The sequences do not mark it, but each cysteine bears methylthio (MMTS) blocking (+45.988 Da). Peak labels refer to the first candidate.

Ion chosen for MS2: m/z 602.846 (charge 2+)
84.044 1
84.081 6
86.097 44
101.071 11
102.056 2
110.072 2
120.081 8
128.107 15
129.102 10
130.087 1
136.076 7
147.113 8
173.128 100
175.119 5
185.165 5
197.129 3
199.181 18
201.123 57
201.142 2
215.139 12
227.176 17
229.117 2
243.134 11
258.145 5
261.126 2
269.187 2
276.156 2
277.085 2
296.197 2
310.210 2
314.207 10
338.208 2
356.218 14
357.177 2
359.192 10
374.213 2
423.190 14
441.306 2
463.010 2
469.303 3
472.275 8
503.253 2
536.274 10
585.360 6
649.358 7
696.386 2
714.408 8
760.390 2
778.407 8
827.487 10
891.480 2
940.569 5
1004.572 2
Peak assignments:
- 147.113: y1 +K
- 276.156: y2 +E
- 423.190: y3 +M(+15.99)
- 536.274: y4 +L
- 649.358: y5 +I
- 778.407: y6 +E
- 891.480: y7 +L
- 1004.572: y8 +I
- 201.123: b2 +TV
- 314.207: b3 +I
- 129.102: y1-H2O
- 130.087: y1-NH3
- 258.145: y2-H2O
- 359.192: y3-CH4SO
- 472.275: y4-CH4SO
- 585.360: y5-CH4SO
- 714.408: y6-CH4SO
- 760.390: y6-H2O
- 827.487: y7-CH4SO
- 940.569: y8-CH4SO
- 296.197: b3-H2O
- 173.128: a2
- 199.181: int. IL-CO
- 215.139: int. LE-CO
- 227.176: int. IL
- 243.134: int. LE
- 261.126: int. LM(+15.99)
- 277.085: int. M(+15.99)E
- 338.208: int. ILE-H2O
- 356.218: int. ILE
- 374.213: int. ILM(+15.99)
- 469.303: int. ILEI
- 503.253: int. EILM(+15.99)
- 84.044: E-H2O immonium
- 84.081: K-NH3 immonium
- 86.097: L/I immonium
- 102.056: E immonium
Interpretation: TVILEILM(+15.99)EK (prob. 99%)
PTMs: oxidation on M8; Calculated monoisotopic mass: 1203.6785 Da; Matched intensity: 86%; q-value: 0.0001; Source protein: Serine-protein kinase ATM (ATM, Q13315); Protein's organism: Homo sapiens; Residues whose order the peaks leave open: T1-V2

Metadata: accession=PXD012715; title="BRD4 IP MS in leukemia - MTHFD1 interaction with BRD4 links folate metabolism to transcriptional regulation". Species: Homo sapiens. Conditions of this sample: strain: MV4-11; material: nuclear extract of leukemia cells; treatment: anti-BRD4 pull-down; extract: BRD4 immunopurification, on-bead digest. Proteolytic enzyme: trypsin. Fragment spectra were generated by HCD and measured on Q Exactive.